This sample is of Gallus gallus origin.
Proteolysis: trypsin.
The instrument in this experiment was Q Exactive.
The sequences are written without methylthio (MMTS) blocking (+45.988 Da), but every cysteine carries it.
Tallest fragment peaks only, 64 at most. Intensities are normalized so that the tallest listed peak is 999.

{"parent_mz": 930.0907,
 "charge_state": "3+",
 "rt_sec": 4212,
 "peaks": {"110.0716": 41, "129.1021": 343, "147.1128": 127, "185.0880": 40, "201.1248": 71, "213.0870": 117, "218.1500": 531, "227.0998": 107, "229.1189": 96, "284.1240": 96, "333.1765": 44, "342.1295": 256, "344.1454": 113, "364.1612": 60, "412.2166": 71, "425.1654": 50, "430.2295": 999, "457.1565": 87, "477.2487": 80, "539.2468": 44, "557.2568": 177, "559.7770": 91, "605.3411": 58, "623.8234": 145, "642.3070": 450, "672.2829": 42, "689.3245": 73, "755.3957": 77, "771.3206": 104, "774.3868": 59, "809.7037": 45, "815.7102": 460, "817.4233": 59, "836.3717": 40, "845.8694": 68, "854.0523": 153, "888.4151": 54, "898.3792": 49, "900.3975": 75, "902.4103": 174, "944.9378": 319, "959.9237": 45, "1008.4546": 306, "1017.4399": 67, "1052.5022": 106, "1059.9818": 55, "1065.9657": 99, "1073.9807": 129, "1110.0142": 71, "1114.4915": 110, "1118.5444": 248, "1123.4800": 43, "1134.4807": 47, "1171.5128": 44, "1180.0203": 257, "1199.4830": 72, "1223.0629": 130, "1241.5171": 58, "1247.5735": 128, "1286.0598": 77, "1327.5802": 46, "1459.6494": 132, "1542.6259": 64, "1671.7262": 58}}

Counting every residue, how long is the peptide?
It has 24 residues.

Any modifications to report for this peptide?
Negative.

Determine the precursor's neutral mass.
A neutral mass of 2787.250 Da follows from (m/z − 1.00728) × 3.

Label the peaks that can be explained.
y1 147.1128
y2 218.1500
y3 333.1765
y4 430.2295
y6 642.3070
y7 755.3957
y10 1118.5444
y10^2 559.7770
y11^2 623.8234
y16^2 944.9378
y18^2 1052.5022
y19^2 1110.0142
y21^2 1223.0629
y21^3 815.7102
y22^3 854.0523
b2 229.1189
b3 344.1454
b8 900.3975
b11 1241.5171
b13 1542.6259
b17^2 1017.4399
b18^2 1073.9807
b20^2 1180.0203
b22^2 1286.0598
y1-18 129.1021
y4-18 412.2166
b20-17^2 1171.5128
a2 201.1248
DP internal 213.0870
PDA internal 284.1240
DPE internal 342.1295
PEH internal 364.1612
PDPD internal 425.1654
DDPE internal 457.1565
PEHI internal 477.2487
PEDSK internal 557.2568
PEHIPD internal 689.3245
Imm-H 110.0716

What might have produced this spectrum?
1. IDDPEDSKPEDWDKPEHIPDPDAK (confidence 99%)